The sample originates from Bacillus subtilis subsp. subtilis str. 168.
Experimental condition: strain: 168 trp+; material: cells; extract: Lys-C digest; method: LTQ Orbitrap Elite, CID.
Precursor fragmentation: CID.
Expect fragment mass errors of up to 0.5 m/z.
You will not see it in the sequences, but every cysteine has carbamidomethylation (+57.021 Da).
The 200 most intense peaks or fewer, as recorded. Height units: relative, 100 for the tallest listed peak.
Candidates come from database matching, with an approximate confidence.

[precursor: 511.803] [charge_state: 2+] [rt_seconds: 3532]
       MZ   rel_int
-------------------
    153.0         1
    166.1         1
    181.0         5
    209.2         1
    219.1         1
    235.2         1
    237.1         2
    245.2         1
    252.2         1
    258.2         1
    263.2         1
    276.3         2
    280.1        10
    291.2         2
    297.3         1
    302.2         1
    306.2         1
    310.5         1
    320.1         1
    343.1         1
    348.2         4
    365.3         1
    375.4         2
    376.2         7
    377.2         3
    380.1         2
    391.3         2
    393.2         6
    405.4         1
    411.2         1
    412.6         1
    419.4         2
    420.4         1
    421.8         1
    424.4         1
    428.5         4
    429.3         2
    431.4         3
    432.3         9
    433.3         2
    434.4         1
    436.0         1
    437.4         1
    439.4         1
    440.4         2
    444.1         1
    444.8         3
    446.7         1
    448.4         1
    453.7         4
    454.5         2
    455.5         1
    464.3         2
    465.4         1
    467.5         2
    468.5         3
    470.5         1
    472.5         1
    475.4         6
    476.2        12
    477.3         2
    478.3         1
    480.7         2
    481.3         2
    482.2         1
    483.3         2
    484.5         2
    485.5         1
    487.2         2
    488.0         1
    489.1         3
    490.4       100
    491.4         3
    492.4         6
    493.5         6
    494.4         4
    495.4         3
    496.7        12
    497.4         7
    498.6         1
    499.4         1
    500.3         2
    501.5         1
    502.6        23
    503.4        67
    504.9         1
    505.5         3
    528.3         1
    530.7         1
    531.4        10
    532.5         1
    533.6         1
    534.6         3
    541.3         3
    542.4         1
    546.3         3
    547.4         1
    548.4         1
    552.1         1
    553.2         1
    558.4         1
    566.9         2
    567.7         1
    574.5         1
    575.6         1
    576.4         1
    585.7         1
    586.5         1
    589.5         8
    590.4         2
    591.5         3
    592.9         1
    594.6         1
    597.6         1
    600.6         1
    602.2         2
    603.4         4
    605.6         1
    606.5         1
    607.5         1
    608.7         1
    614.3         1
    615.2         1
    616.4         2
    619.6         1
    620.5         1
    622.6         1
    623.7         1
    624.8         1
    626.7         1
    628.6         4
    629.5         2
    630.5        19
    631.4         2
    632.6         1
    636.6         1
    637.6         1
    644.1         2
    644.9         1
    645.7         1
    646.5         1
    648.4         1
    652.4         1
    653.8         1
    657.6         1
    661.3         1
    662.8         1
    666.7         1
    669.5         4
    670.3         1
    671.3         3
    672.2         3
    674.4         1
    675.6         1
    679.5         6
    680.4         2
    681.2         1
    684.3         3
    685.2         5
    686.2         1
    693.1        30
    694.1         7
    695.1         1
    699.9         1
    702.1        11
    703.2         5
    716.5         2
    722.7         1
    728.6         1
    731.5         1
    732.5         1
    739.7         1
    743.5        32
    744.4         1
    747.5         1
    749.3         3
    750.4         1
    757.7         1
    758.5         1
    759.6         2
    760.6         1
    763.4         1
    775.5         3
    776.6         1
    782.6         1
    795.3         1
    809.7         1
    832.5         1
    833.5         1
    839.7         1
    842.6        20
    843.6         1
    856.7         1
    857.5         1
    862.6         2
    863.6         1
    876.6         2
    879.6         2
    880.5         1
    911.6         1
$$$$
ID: [Carbamyl]-HVLVVGVEK
P(correct): 85%
Also possible: other (prob. 15%)
PTMs: carbamylation on the N-terminus
Matched intensity: 21%
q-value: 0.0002
Peak identities: 280.1 -> b2, 432.3 -> y4, 433.3 -> y4 M+1, 492.4 -> b4, 502.6 -> precursor-H2O 2+, 531.4 -> y5, 532.5 -> y5 M+1, 591.5 -> b5, 630.5 -> y6, 631.4 -> y6 M+1, 743.5 -> y7, 744.4 -> y7 M+1, 842.6 -> y8, 843.6 -> y8 M+1